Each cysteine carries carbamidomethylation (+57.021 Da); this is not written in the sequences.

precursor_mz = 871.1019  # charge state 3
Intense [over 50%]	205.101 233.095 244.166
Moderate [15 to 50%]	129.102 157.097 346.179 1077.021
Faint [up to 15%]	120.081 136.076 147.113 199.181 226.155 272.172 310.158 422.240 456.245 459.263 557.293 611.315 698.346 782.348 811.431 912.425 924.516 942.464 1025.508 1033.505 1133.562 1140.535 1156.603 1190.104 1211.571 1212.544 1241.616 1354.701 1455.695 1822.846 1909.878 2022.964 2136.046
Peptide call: TMIISPERLDPFADGGK[Biotin]TPDPK
Confidence: probable, 85%
Modifications: biotinylation on K17; Error: +0.6 ppm; Bond coverage: 12 of 21; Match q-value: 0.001; Protein: Splicing factor 3B subunit 1 (SF3B1, O75533); Residues: 125-146
Interpreted peaks:
- 120.08: imm F
- 129.10: y1-H2O
- 147.11: y1
- 205.10: a2
- 226.16: y2-H2O
- 233.10: b2
- 244.17: y2
- 346.18: b3
- 456.25: y4
- 459.26: b4
- 557.29: y5
- 611.32: internal PERLD
- 1025.51: y8
- 1033.51: y17^2
- 1077.02: y18^2
- 1133.56: y19^2
- 1140.54: y9
- 1156.60: b10
- 1190.10: y20^2
- 1211.57: y10
- 1455.70: y12

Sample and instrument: organism=Homo sapiens. TurboID streptavidin pull-down gel bands; reduction, alkylation, in-gel trypsin digestion. Proteins were subjected to digestion with trypsin. Frag. method: HCD.